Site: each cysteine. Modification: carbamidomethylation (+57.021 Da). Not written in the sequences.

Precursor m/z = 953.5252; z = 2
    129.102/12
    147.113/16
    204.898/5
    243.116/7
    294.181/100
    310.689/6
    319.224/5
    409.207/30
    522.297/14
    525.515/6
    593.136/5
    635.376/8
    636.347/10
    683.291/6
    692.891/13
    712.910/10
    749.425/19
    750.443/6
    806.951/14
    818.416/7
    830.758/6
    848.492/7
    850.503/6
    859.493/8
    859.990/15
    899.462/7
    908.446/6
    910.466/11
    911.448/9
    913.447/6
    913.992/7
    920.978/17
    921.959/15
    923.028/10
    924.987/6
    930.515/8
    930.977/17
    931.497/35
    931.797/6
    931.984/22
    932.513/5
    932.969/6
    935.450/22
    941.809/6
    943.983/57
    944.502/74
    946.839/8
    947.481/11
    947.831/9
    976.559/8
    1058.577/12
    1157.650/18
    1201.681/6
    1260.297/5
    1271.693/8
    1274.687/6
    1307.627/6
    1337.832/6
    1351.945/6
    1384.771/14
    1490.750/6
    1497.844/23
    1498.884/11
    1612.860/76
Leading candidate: TSPFLREVQVNLIDFK - 0.99
Modified residues: none; Elemental formula: C88H140N22O25; Share of listed intensity explained: 47%; Neutral mass: 1905.036 Da; Residues the ladder does not order: T1-S2, P3-V8
Assignments: y1-H2O 129.102, y1 147.113, y2 294.181, y3 409.207, y4 522.297, y5 635.376, b11++ 636.347, b12++ 692.891, y6 749.425, b14++ 806.951, y7 848.492, y14-H2O++ 850.503, y14++ 859.493, y14++ isotope 859.990, b8 930.515, y8 976.559, b9 1058.577, b10 1157.650, b11 1271.693, b12 1384.771, b13 1497.844, b14 1612.860

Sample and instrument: Conditions of this sample: run type: standard. The technique used to fragment the peptides was HCD. Material: synthetic peptides.